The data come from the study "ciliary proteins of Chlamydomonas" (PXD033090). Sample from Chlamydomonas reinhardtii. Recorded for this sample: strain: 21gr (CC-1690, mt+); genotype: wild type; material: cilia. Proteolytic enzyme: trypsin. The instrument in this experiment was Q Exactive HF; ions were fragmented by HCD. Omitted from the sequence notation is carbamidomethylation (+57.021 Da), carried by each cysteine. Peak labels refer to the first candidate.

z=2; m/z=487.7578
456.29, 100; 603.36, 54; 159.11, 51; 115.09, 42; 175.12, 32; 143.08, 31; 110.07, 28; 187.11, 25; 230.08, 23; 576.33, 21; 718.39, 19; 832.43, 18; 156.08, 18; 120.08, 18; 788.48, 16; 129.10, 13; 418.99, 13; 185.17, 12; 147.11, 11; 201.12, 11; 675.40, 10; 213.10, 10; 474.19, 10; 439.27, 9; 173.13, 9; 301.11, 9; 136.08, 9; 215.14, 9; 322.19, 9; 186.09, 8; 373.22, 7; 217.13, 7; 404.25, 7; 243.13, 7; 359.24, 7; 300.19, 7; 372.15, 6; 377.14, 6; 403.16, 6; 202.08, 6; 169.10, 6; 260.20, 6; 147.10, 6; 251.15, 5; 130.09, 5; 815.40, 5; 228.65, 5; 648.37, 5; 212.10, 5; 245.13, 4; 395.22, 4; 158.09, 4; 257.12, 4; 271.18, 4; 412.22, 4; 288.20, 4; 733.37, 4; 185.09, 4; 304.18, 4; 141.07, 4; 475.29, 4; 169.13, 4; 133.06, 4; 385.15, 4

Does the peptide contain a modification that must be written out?
No, none.

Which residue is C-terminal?
Arginine, i.e. R.

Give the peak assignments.
456.29: y4; 603.36: y5; 115.09: a2; 175.12: y1; 143.08: b2; 230.08: internal ND; 718.39: y6; 832.43: y7; 120.08: immonium F; 439.27: y4-NH3; 301.11: internal AND; 186.09: internal AN; 217.13: internal FP-CO; 359.24: y3; 372.15: b4; 377.14: internal NDF; 202.08: internal ND-CO; 169.10: internal PA; 815.40: y7-NH3; 228.65: y4++; 245.13: internal FP; 158.09: y1-NH3; 257.12: b3; 271.18: y2-NH3; 288.20: y2

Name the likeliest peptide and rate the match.
AANDFPALR - near certain

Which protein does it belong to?
Mastigoneme-like protein (Q8LRM7), residues 1514 to 1522 (not unique: other genes encoding it, 1).

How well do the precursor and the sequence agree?
The calculated m/z is 487.7563, so the error is +3.0 ppm.

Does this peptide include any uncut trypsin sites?
No, none.